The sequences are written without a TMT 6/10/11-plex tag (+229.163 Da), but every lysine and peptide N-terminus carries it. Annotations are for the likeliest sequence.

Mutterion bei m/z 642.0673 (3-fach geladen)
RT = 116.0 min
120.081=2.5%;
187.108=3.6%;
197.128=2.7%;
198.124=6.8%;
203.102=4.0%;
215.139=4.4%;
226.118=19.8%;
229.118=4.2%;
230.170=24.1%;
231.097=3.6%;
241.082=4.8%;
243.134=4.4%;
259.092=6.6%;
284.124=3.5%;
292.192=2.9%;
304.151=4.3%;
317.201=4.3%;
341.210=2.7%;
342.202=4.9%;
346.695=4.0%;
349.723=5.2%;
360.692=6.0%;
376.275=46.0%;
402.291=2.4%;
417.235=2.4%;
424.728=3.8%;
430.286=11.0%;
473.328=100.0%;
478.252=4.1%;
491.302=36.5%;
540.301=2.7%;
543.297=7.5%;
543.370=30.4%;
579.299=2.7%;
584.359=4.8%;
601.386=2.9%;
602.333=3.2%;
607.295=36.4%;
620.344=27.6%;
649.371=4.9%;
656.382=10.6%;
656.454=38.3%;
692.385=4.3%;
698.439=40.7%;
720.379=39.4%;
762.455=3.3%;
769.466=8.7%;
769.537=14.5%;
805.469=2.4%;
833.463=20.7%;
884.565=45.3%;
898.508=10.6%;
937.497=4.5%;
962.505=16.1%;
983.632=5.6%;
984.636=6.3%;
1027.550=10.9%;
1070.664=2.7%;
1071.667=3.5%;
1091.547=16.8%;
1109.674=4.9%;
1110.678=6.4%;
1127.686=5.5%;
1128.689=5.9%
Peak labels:
- 187.108: int(VS)
- 197.128: int(VP)
- 198.124: int(PQ-CO)
- 226.118: int(PQ)
- 229.118: int(LD)
- 230.170: intact tag
- 317.201: b1
- 341.210: y4-NH3 2+
- 342.202: int(LLD)
- 349.723: y4 2+
- 376.275: y1
- 402.291: a2
- 430.286: b2
- 473.328: y2
- 543.370: b3
- 584.359: y3-NH3
- 601.386: y3
- 656.454: b4
- 698.439: y4
- 769.537: b5
- 884.565: b6
- 983.632: b7
- 984.636: b7 iso1
- 1070.664: b8
- 1071.667: b8 iso1
- 1109.674: b9-H2O
- 1110.678: b9-H2O iso1
- 1127.686: b9
- 1128.689: b9 iso1
Likeliest peptide: SIILLDVSGVPQPK
Reliability: 99%
Mods: only the fixed ones
Chemical formula: C83[13C]8H156N18[15N]2O24
Theoretical neutral mass: 1923.1810 Da
Precursor mass error: -0.5 ppm
Share of listed intensity explained: 58%
Bond coverage: 13 of 13
Measured neutral mass: 1923.180 Da
Another precursor seems to contribute: TM(+15.99)ELIEELTEDK [z=3] - b2 478.252, y2 491.302, b3 607.295, y3 620.344, b4 720.379, b5 833.463, b6 962.505, b7 1091.547

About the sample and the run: The origin of the sample is Drosophila melanogaster. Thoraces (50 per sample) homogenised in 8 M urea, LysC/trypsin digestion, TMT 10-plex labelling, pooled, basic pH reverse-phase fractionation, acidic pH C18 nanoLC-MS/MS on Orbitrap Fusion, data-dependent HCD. Conditions of this sample: run type: fraction series; strain: w1118; material: thorax (skeletal muscle), male; mixed conditions: age 1 week and 8 weeks; fraction: 10. The proteins were cleaved with trypsin. Note that the data were acquired on Orbitrap Fusion with HCD fragmentation.